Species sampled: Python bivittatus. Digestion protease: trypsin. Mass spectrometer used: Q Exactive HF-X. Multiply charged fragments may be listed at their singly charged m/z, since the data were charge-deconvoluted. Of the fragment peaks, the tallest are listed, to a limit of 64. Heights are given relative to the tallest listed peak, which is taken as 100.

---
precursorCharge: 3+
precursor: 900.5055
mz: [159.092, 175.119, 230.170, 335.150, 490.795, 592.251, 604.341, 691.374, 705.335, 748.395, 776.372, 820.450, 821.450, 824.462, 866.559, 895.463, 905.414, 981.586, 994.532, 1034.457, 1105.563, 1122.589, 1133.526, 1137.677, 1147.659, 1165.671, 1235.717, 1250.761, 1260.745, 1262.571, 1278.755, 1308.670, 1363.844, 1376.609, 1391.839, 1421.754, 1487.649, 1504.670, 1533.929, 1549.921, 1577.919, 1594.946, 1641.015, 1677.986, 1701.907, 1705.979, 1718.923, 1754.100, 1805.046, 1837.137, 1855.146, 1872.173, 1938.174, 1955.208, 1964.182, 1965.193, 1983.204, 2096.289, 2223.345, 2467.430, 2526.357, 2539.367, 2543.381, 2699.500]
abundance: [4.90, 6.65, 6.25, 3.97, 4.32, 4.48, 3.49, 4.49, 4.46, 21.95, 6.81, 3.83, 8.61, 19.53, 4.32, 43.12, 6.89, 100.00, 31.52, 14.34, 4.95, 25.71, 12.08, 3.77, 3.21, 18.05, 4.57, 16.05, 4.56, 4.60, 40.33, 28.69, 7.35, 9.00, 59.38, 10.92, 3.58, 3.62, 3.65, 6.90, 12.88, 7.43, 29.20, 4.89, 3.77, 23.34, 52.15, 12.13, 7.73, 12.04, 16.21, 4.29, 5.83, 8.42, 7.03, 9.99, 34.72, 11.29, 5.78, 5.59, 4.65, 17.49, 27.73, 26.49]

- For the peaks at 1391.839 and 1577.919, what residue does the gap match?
  The gap is 186.080, which matches tryptophan (W), residue mass 186.079.

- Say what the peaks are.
  159.092 is imm. W; 175.119 is y1; 604.341 is y6; 691.374 is y7; 748.395 is y8; 866.559 is b2; 895.463 is y9; 981.586 is b3; 994.532 is y10; 1105.563 is y11-NH3; 1122.589 is y11; 1137.677 is a5; 1147.659 is b5-H2O; 1165.671 is b5; 1250.761 is a6; 1260.745 is b6-H2O; 1278.755 is b6; 1308.670 is y12; 1363.844 is a7; 1391.839 is b7; 1421.754 is y13; 1549.921 is a8; 1577.919 is b8; 1677.986 is a9; 1701.907 is y16-NH3; 1705.979 is b9; 1718.923 is y16; 1805.046 is b10; 2699.500 is p

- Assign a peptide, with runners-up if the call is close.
  (tmtpro)-K(tmtpro)EDPSLLWQVFGSATGVTR
Estimated probability: 99%

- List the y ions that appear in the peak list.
  y1, y6, y7, y8, y9, y10, y11, y12, y13 and y16.